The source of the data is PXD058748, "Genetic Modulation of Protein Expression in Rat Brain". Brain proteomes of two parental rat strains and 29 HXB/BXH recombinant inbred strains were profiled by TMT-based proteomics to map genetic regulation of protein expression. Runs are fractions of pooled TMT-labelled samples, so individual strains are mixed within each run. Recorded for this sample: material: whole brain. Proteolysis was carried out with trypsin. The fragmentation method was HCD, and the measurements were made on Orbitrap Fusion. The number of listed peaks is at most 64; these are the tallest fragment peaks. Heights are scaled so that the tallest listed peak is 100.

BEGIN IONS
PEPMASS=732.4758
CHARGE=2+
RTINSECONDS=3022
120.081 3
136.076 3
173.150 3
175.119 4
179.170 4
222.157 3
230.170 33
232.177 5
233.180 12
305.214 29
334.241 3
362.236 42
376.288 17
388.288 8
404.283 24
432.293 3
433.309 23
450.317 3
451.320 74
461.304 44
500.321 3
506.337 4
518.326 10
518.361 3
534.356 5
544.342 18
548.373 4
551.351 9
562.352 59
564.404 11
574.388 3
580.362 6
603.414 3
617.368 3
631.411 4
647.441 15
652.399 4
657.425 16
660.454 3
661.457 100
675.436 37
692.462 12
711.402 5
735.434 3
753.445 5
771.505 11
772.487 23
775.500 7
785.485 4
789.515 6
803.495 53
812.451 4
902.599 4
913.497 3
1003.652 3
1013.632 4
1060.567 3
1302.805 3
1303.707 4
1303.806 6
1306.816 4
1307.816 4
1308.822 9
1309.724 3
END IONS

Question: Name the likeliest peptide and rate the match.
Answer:
#1 (+304.21)-GVTIQPLK(+304.21)	0.99

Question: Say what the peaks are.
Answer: 451.320 [y1], 564.404 [y2], 661.457 [y3], 789.515 [y4], 902.599 [y5], 1003.652 [y6], 362.236 [b1], 461.304 [b2], 562.352 [b3], 675.436 [b4], 803.495 [b5], 1013.632 [b7], 771.505 [y4-H2O], 772.487 [y4-NH3], 544.342 [b3-H2O], 657.425 [b4-H2O], 785.485 [b5-H2O], 334.241 [a1], 433.309 [a2], 534.356 [a3], 647.441 [a4], 775.500 [a5], 305.214 [cleaved tag]

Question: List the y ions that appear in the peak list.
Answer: y1, y2, y3, y4, y5 and y6.